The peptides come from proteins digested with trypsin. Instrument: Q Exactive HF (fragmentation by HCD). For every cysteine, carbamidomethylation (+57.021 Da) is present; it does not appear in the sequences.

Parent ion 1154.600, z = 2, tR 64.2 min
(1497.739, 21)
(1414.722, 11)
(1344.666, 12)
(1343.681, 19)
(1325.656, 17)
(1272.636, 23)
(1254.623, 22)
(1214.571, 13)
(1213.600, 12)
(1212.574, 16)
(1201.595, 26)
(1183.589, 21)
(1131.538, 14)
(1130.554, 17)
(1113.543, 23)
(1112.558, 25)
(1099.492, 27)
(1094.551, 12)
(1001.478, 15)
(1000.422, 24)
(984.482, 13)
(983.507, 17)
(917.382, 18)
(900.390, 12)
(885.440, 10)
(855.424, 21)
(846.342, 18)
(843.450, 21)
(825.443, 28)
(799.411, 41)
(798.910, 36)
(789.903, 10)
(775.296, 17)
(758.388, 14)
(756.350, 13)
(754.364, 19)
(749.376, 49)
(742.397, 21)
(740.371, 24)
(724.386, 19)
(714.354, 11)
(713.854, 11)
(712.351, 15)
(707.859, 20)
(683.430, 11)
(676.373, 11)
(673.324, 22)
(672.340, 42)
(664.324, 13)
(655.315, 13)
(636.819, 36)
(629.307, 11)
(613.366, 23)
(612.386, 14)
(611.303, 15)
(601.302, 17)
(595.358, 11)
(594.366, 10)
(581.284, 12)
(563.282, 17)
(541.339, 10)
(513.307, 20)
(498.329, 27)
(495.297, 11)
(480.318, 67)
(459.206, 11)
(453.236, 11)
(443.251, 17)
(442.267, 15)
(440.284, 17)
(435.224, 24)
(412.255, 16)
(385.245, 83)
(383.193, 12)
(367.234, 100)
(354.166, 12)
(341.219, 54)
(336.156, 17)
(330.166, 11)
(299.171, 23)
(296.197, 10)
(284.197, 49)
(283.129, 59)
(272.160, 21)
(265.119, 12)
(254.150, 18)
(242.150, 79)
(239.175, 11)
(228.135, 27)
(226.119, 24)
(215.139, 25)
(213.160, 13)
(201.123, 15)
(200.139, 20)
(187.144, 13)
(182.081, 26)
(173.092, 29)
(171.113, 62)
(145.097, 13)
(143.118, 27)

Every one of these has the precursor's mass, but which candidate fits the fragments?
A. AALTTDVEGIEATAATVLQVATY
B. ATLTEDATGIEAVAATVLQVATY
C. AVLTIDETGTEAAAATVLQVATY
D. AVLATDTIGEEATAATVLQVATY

C fits best. Match counts for b and y ions: 8 for A, 9 for B, 15 for C and 10 for D.

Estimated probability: 99%
Interpreted peaks:
* 182.081 = y1
* 283.129 = y2
* 354.166 = y3
* 453.236 = y4
* 171.113 = b2
* 284.197 = b3
* 385.245 = b4
* 498.329 = b5
* 742.397 = b7
* 843.450 = b8
* 1130.554 = b11
* 1201.595 = b12
* 1272.636 = b13
* 1343.681 = b14
* 1414.722 = b15
* 265.119 = y2-18
* 336.156 = y3-18
* 435.224 = y4-18
* 563.282 = y5-18
* 676.373 = y6-18
* 367.234 = b4-18
* 480.318 = b5-18
* 724.386 = b7-18
* 825.443 = b8-18
* 983.507 = b10-18
* 1112.558 = b11-18
* 1183.589 = b12-18
* 1254.623 = b13-18
* 1325.656 = b14-18
* 1497.739 = b16-18
* 143.118 = a2
* 145.097 = AT-28 internal
* 173.092 = AT internal
* 187.144 = LT-28 internal
* 200.139 = QV-28 internal
* 201.123 = TV internal
* 213.160 = VL internal
* 215.139 = LT internal
* 228.135 = QV internal
* 242.150 = LQ internal
* 254.150 = ATV-18 internal
* 272.160 = ATV internal
* 299.171 = QVA internal
* 330.166 = TID internal
* 341.219 = VLQ internal
* 412.255 = LQVA internal
* 440.284 = VLQV internal
* 442.267 = TVLQ internal
* 443.251 = LTID internal
* 459.206 = TIDE internal